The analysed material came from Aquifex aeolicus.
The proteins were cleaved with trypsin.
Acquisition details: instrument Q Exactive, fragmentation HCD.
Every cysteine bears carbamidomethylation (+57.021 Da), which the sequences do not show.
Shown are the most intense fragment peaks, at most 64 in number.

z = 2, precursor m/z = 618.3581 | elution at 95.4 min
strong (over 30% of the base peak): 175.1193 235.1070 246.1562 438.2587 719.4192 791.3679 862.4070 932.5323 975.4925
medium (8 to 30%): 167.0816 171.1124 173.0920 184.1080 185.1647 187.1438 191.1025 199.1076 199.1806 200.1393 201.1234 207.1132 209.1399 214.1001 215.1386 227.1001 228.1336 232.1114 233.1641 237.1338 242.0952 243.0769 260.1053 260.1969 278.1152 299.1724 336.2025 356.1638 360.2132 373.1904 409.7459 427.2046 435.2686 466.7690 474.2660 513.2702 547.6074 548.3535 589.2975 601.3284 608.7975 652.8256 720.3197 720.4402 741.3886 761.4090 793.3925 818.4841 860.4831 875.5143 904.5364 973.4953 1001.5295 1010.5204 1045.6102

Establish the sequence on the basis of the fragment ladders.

Neutral mass 1234.702 Da (precursor m/z 618.3581, 2+).

b ladder, starting at 1.007 for a proton, read from the N-terminus:
b2 237.1338: +236.1265 = a gap, perhaps H + V
b3 336.2025: +99.0687 = V
b4 435.2686: +99.0661 = V
b5 548.3535: +113.0849 = L/I
b? 719.4192: +171.0657 = a gap, perhaps G + N
b? 818.4841: +99.0649 = V
b? 875.5143: +57.0302 = G
b? 932.5323: +57.0180 = G
b? 1045.6102: +113.0779 = L/I
Between the last b ion and the whole peptide (MH+ - H2O): 172.09 = a gap, perhaps A + T

Combined: (236.1265 Da)VVL(171.0657 Da)VGGL(172.09 Da). These steps give only the mass of each gap. I and L are not distinguished.

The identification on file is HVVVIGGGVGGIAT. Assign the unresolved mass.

- HV: calculated 236.127, observed 236.1265
- GGG: calculated 171.064, observed 171.0657
- AT: calculated 172.085, observed 172.09
Whole peptide: calculated 1234.703 Da, measured 1234.702.

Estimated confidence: 99%
Fragment ions: 173.0920 y_2-H2O | 191.1025 y_2 | 209.1399 a_2 | 228.1336 int. IGG | 237.1338 b_2 | 299.1724 int. GGIA | 336.2025 b_3 | 360.2132 b_8++ | 409.7459 b_9++ | 435.2686 b_4 | 438.2587 b_10++ | 466.7690 b_11++ | 548.3535 b_5 | 719.4192 b_8 | 818.4841 b_9 | 875.5143 b_10 | 904.5364 a_11 | 932.5323 b_11 | 1045.6102 b_12